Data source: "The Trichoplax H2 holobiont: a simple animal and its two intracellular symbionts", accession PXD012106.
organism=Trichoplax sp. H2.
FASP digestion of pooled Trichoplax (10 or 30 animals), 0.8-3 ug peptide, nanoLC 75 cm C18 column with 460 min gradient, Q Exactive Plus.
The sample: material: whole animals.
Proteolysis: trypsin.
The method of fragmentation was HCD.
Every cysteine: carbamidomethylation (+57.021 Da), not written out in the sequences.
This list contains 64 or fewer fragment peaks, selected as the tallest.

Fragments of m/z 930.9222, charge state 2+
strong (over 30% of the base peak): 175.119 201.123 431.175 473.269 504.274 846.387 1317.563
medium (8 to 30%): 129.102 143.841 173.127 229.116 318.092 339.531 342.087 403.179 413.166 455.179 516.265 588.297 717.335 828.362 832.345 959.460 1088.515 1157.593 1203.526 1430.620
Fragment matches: y5 at 473.27; y6 at 588.30; y7 at 717.34; y8 at 846.39; y9 at 959.46; y10 at 1088.52; y11 at 1203.53; y12 at 1317.56; b2 at 201.12; b4 at 431.18; y1-H2O at 129.10; y8-H2O at 828.36; b4-H2O at 413.17; a2 at 173.13; a4 at 403.18; int(DI) at 229.12; int(SDD) at 318.09
Possible sequences:
- LSDDINDEIEEDPTGAK | 99%
PTMs: none
Formula: C76H121N19O35
Precursor error: +1.4 ppm
Intensity explained: 71%
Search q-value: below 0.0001
From protein: Splicing factor 3B subunit 3 (TRIADDRAFT_49802, B3RJF1)
Protein positions: 1049-1065
Precursor neutral mass: 1859.830 Da